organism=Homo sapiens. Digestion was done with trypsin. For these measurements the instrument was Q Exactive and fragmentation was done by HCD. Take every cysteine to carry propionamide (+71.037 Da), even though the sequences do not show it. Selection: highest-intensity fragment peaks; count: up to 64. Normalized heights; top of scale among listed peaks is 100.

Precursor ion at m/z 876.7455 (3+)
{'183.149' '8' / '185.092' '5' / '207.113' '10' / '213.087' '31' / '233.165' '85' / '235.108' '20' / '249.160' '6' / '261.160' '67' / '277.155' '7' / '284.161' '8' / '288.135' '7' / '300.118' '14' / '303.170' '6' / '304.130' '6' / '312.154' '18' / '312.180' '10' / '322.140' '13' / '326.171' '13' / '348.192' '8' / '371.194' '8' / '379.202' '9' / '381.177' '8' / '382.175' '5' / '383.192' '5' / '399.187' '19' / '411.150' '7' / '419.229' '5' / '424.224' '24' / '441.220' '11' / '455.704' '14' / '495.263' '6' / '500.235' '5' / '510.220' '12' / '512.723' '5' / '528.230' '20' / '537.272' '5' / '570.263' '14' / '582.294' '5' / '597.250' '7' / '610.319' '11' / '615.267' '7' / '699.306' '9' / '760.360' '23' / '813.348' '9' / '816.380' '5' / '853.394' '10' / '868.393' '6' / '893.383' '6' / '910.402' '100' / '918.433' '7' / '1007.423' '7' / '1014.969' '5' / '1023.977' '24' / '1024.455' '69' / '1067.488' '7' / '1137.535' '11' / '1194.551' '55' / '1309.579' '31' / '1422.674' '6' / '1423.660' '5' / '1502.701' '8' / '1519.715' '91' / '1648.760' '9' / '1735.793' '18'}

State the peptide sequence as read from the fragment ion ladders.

Charge 3+ and m/z 876.7455 put the neutral mass of the precursor at 2627.215 Da.

y ions in order from the C-terminus, measured from water plus a proton (19.018):
y2 312.180: +293.162 = a gap that may be H + R (this step gives no order)
y3 441.220: +129.040 = E
y4 570.263: +129.043 = E
y5 699.306: +129.043 = E
y6 813.348: +114.042 = N
y7 910.402: +97.054 = P
y8 1024.455: +114.053 = N
y9 1137.535: +113.080 = L/I
y10 1194.551: +57.016 = G
y11 1309.579: +115.028 = D
y12 1422.674: +113.095 = L/I
y13 1519.715: +97.041 = P
y14 1648.760: +129.045 = E
y15 1735.793: +87.033 = S
From the last y ion to the intact peptide (MH+): 892.43 = a gap of unknown composition

We read the b series from the N-terminus, starting from a proton (1.007):
b2 261.160: +260.153 = a gap that may be F + L/I (this step gives no order)
b3 424.224: +163.064 = Y
b4 495.263: +71.039 = A
b5 582.294: +87.031 = S

Joining the ladders at b 582.294 and y 1735.793: 311.14 = a gap of unknown composition

Combined: [260.153]YAS[311.14]SEPLDGLNPNEEE[293.162]. These steps give only the mass of each gap. Each L may be isoleucine.

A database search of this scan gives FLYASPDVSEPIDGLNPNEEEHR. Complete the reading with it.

The gap of 260.153 is FL, calculated 260.152.
The gap of 311.14 is PDV, calculated 311.148.
The gap of 293.162 is HR, calculated 293.160.
Calculated mass 2627.214 Da; observed 2627.215 Da.

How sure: confident
Ions assigned:
| m/z | ion |
|---|---|
| 312.180 | y2 |
| 441.220 | y3 |
| 570.263 | y4 |
| 699.306 | y5 |
| 813.348 | y6 |
| 910.402 | y7 |
| 455.704 | y7 2+ |
| 1024.455 | y8 |
| 512.723 | y8 2+ |
| 1137.535 | y9 |
| 1194.551 | y10 |
| 1309.579 | y11 |
| 1422.674 | y12 |
| 1519.715 | y13 |
| 760.360 | y13 2+ |
| 1648.760 | y14 |
| 1735.793 | y15 |
| 868.393 | y15 2+ |
| 1023.977 | y18 2+ |
| 1067.488 | y19 2+ |
| 261.160 | b2 |
| 424.224 | b3 |
| 495.263 | b4 |
| 582.294 | b5 |
| 893.383 | y7-NH3 |
| 1007.423 | y8-NH3 |
| 1502.701 | y13-NH3 |
| 1014.969 | y18-H2O 2+ |
| 233.165 | a2 |
| 185.092 | int SP |
| 207.113 | int YA-CO |
| 213.087 | int PD |
| 235.108 | int YA |
| 249.160 | int LY-CO |
| 277.155 | int LY |
| 300.118 | int SPD |
| 304.130 | int YAS-H2O |
| 312.154 | int PDV |
| 322.140 | int YAS |
| 326.171 | int PID |
| 348.192 | int LYA |
| 383.192 | int PIDG |
| 399.187 | int SPDV |
| 528.230 | int PDVSE |
| 610.319 | int PIDGLN |